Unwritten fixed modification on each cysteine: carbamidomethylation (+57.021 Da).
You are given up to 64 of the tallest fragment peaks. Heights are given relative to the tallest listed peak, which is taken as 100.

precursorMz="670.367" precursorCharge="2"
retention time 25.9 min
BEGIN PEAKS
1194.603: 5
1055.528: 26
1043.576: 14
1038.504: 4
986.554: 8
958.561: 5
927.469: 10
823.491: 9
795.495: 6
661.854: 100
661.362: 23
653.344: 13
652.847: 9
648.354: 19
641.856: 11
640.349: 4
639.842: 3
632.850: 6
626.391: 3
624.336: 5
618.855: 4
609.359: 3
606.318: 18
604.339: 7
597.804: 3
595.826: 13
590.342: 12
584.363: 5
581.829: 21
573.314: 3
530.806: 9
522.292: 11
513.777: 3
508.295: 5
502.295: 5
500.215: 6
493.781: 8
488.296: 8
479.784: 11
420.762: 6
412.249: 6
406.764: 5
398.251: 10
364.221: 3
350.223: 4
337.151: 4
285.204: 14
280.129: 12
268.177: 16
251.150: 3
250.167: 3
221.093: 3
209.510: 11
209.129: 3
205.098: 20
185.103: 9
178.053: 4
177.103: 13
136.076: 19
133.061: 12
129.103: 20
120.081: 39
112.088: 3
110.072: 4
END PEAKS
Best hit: KRQGRTLYGFGG (prob. 0.99)
Modifications: none
Chemical formula: C59H94N20O16
Measured neutral mass: 1338.719 Da
Interpreted peaks: 661.854 -> precursor-NH3^2 | 120.081 -> F immonium | 1055.528 -> y10 | 661.362 -> precursor-H2O^2 | 205.098 -> GF internal | 136.076 -> Y immonium | 606.318 -> y11^2 | 268.177 -> b2-NH3 | 1043.576 -> b9-NH3 | 285.204 -> b2 | 177.103 -> GF-CO internal | 595.826 -> b10-NH3^2 | 280.129 -> y3 | 133.061 -> y2 | 522.292 -> b9-NH3^2 | 927.469 -> y9 | 823.491 -> b7-NH3 | 530.806 -> b9^2 | 493.781 -> b8-NH3^2 | 986.554 -> b8-NH3 | 604.339 -> b10^2 | 412.249 -> b7-NH3^2 | 632.850 -> b11^2 | 500.215 -> y5 | 420.762 -> b7^2 | 624.336 -> b11-NH3^2 | 502.295 -> b8^2 | 1194.603 -> y11-NH3 | 1038.504 -> y10-NH3 | 337.151 -> y4 | 112.088 -> R-NH3 immonium | 597.804 -> y11-NH3^2 | 609.359 -> b5-NH3 | 364.221 -> b6^2 | 221.093 -> YG internal | 626.391 -> b5

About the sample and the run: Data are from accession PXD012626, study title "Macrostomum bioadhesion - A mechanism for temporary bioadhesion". This sample is of Macrostomum lignano origin. Sample conditions: strain: DV1; material: tail tissue; extract: deglycosylated. Digestion: Lys-N. The spectra come from Q Exactive, and fragmentation was by HCD.